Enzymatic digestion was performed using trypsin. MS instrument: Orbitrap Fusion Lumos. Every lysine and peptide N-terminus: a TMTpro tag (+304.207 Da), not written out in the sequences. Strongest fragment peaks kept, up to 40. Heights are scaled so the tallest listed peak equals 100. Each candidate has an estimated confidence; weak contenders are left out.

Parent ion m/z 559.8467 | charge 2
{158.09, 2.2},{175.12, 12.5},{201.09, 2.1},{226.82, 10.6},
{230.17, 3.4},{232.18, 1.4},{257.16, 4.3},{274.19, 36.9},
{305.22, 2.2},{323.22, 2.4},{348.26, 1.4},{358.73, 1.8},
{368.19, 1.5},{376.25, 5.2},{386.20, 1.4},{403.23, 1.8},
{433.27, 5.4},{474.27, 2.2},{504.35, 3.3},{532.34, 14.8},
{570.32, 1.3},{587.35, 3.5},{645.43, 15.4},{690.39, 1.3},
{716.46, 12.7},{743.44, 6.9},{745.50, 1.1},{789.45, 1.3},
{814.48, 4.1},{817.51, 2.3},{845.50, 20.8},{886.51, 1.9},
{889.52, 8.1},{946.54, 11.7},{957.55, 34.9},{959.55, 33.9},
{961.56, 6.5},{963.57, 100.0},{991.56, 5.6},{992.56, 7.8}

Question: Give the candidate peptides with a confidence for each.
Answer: AGVLAEVR
How sure: 99%
Alternatives: nothing close

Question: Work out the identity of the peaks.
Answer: 158.09 is y1-NH3+; 175.12 is y1+; 257.16 is y2-NH3+; 274.19 is y2+; 305.22 is whole tag; 348.26 is a1+; 376.25 is b1+; 386.20 is y3-NH3+; 403.23 is y3+; 433.27 is b2+; 474.27 is y4+; 504.35 is a3+; 532.34 is b3+; 570.32 is y5-NH3+; 587.35 is y5+; 645.43 is b4+; 716.46 is b5+; 743.44 is y7+; 817.51 is a6+; 845.50 is b6+

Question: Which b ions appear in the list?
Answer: b1, b2, b3, b4, b5 and b6.

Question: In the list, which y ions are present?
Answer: y1, y2, y3, y4, y5 and y7.

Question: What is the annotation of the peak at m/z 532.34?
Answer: m/z 532.34 represents b3+, namely the first 3 residues (AGV), charge 1+.